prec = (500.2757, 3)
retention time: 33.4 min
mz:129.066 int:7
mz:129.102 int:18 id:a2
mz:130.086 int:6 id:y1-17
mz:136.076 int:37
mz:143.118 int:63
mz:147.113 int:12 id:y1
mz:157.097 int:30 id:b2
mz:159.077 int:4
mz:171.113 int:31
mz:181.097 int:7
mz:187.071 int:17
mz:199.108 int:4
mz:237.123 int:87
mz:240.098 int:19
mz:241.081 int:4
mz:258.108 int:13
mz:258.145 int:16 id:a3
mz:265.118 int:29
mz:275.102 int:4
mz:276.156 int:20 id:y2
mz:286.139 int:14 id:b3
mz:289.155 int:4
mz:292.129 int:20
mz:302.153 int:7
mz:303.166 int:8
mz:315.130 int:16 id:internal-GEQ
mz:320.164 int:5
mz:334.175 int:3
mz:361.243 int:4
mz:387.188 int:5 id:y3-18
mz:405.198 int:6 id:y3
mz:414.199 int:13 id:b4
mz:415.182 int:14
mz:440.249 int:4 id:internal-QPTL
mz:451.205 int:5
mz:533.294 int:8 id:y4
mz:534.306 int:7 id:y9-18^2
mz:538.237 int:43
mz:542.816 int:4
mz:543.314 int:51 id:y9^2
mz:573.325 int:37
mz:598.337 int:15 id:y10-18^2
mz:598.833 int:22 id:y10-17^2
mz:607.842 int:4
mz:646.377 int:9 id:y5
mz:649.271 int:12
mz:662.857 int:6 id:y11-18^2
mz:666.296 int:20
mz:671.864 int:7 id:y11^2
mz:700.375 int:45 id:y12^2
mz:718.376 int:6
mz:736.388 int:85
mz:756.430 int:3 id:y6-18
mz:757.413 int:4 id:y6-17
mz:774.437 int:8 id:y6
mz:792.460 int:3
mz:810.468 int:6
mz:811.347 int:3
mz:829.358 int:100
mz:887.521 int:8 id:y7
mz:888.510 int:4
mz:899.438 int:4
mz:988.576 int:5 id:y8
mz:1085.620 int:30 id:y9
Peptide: VGEQPTLQLKEQ(+0.98)K (99%)
Chemical formula: C65H111N17O23; Monoisotopic mass: 1497.8039 Da; From protein: Interleukin-36 gamma (IL36G, Q9NZH8); Organism: Homo sapiens; Stretches of unproven order: none

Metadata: Source species: Homo sapiens. Peptides were generated by digestion with trypsin. Acquired with HCD fragmentation.